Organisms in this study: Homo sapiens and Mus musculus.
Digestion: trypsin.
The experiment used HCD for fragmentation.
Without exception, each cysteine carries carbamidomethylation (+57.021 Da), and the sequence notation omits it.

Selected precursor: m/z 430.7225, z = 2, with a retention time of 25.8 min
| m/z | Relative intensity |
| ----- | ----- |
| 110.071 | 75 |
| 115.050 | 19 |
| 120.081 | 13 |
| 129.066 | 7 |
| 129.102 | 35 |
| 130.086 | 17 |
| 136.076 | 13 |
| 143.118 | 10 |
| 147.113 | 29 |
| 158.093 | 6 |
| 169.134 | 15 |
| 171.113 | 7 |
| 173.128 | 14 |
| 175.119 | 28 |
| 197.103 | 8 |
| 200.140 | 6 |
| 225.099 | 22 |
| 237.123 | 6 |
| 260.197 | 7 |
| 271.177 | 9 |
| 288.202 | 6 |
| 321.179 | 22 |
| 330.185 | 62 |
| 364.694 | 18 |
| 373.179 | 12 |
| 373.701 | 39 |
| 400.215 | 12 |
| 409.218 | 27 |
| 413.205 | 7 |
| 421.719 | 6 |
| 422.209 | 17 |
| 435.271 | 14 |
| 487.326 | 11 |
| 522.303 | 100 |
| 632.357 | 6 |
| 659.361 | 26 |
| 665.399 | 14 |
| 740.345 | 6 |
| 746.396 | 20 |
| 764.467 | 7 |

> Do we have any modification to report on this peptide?
Yes, list carbamylation on the N-terminus.

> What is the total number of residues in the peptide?
Length: 7 residues.

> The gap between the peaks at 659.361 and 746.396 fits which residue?
The match is serine (S): gap 87.035, residue mass 87.032.

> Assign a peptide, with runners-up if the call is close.
(carb)-ASHSFLR - 90%

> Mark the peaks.
175.119 → y1
288.202 → y2
435.271 → y3
522.303 → y4
659.361 → y5
330.185 → y5++
746.396 → y6
373.701 → y6++
115.050 → b1
158.093 → y1-NH3
271.177 → y2-NH3
321.179 → y5-H2O++
364.694 → y6-H2O++
421.719 → precursor-H2O++
422.209 → precursor-NH3++
197.103 → internal SH-CO
225.099 → internal SH
110.071 → H immonium
120.081 → F immonium

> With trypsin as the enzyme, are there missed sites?
Zero missed sites.

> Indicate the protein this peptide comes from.
Beta-soluble NSF attachment protein (NAPB, Q9H115, Homo sapiens), residues 23 to 29 (not unique: other genes encoding it, 1).

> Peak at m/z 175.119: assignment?
The identity of the m/z 175.119 peak is y1: the last residue (R), charge 1+.